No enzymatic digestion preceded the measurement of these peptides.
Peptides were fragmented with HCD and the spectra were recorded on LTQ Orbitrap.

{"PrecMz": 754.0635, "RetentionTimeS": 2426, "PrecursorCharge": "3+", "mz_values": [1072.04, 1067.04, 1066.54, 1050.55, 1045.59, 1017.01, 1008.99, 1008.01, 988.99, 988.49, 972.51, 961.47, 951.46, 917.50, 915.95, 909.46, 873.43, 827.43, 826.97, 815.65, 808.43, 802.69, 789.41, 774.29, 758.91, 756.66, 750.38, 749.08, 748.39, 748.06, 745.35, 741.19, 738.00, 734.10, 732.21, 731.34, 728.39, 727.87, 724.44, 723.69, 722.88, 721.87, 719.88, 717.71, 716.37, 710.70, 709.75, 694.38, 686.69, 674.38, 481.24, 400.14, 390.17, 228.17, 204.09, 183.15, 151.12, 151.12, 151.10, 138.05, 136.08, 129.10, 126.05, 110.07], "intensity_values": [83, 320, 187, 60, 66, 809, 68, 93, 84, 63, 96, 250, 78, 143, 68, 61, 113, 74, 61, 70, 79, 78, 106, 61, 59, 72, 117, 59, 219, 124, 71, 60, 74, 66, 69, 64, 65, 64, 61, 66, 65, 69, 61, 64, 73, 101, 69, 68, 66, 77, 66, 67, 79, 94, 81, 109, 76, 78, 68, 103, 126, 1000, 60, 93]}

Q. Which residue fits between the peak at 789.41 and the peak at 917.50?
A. The interval measures 128.09 and matches lysine (K), residue mass 128.09.

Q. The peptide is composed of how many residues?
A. Its length is 21 residues.

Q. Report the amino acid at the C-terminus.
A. Leucine or isoleucine (L/I).

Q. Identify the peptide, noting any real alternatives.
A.
* KVGGTSDVEVNEKKDRVTDAL, probability 99%

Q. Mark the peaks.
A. 228.17 is b2 | 674.38 is y6 | 694.38 is y12 2+ | 727.87 is b14-NH3 2+ | 748.06 is p-H2O 3+ | 748.39 is p-NH3 3+ | 789.41 is y7 | 808.43 is y14 2+ | 873.43 is b9 | 909.46 is y16 2+ | 917.50 is y8 | 988.49 is y18 2+ | 988.99 is y18 2+ 13C | 1017.01 is y19 2+ | 1045.59 is y9 | 1066.54 is y20 2+ | 1067.04 is y20 2+ 13C

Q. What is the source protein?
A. 60 kDa heat shock protein, mitochondrial (HSPD1, P10809), residues 405 to 425.

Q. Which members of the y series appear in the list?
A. y6, y7, y8, y9, y12, y14, y16, y18, y19 and y20.

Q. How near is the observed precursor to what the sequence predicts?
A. Theoretical m/z 754.0642; mass error -0.9 ppm.